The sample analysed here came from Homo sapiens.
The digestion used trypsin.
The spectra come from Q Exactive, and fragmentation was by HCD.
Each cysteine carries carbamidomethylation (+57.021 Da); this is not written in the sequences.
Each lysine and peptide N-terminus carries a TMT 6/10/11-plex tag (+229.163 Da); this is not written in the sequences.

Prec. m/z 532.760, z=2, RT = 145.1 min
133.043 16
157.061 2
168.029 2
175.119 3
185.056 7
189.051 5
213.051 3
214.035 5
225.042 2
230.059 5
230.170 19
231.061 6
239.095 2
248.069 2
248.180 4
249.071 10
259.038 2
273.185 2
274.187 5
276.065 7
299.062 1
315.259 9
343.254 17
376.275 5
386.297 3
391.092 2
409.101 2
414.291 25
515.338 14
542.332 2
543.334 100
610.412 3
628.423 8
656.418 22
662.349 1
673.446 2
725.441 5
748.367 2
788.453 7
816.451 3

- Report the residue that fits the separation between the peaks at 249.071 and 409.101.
  The gap comes to 160.030. The residue that fits is cysteine (C) with carbamidomethylation, residue mass 160.031.

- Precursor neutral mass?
  Subtract 1.00728 from the m/z and multiply the result by 2: 1063.505 Da.

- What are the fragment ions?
  543.334 b3, 414.291 b2, 656.418 b4, 230.170 tag ion, 343.254 b1, 133.043 immonium C(cam), 515.338 a3, 249.071 y2, 315.259 a1, 628.423 a4, 276.065 internal CD, 788.453 a5, 231.061 y2-H2O, 386.297 a2, 816.451 b5, 248.069 internal CD-CO, 391.092 y3-H2O, 409.101 y3

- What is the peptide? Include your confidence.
    IAELCDD, probability 0.95

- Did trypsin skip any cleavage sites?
  Missed sites: 0.

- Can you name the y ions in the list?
  y2 and y3.

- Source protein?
  Vinculin (VCL, P18206), residues 418 to 424.

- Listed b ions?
  b1, b2, b3, b4 and b5.